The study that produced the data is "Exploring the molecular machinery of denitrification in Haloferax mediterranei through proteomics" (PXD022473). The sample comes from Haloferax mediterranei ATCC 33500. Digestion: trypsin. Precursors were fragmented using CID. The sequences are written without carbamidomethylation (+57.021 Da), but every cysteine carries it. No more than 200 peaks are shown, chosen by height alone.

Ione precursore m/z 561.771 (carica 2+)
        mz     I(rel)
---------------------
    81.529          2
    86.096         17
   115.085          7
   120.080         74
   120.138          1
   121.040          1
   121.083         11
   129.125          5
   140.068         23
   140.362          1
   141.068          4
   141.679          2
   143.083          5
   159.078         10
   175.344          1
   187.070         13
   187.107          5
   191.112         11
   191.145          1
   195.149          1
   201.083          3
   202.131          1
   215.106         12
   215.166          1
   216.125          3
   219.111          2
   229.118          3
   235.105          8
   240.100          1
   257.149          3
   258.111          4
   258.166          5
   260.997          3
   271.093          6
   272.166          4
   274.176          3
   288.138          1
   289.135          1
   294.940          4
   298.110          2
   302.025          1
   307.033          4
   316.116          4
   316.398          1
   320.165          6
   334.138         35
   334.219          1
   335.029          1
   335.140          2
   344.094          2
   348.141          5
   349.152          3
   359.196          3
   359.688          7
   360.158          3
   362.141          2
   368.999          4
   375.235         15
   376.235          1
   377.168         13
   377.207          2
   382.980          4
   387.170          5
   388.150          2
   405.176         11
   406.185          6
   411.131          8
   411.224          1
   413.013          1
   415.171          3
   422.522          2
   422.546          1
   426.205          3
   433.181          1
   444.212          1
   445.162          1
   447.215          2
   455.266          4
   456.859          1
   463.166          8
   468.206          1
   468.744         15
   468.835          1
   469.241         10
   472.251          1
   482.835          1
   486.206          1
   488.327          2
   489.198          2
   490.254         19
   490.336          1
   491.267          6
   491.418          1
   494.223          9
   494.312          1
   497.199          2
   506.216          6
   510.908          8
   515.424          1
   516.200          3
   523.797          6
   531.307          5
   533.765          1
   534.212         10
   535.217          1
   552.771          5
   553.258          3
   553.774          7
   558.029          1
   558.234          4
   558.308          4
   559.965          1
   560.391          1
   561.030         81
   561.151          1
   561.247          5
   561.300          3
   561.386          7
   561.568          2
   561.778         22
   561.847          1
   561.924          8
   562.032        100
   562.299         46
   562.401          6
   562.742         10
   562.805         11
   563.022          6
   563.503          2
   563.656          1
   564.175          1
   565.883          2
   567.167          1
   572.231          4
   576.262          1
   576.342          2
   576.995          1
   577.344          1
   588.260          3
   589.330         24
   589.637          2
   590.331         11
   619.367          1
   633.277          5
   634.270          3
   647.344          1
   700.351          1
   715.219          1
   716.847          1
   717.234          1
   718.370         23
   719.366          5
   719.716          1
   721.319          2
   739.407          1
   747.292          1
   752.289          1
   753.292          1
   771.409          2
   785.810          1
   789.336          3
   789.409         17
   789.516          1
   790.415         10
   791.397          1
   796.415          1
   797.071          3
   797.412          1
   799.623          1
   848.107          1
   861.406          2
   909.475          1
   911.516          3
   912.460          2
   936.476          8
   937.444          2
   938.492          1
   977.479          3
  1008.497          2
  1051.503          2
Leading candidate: ADFAEVDTVR
Assignment confidence: 99%
Close rivals: n/a
Monoisotopic mass: 1121.5353 Da; Bond coverage: 7 of 9; Observed mass: 1121.527 Da; Residues whose order the peaks leave open: T8-R10
Annotation: immonium F 120.08 | immonium F M+1 121.08 | a2+ 159.08 | b2+ 187.07 | internal FA 219.11 | internal EV 229.12 | b3+ 334.14 | b3+ M+1 335.14 | y6++ 359.69 | y3+ 375.24 | y3+ M+1 376.24 | b4-H2O+ 387.17 | b4+ 405.18 | y8++ 468.74 | y8++ M+1 469.24 | y4-H2O+ 472.25 | y4+ 490.25 | b5-H2O+ 516.20 | b5+ 534.21 | b5+ M+1 535.22 | precursor-H2O++ 552.77 | precursor-NH3++ 553.26 | y5+ 589.33 | y5+ M+1 590.33 | b6+ 633.28 | y6-H2O+ 700.35 | y6+ 718.37 | y7+ 789.41 | y7+ M+1 790.42 | y8+ 936.48 | y9+ 1051.50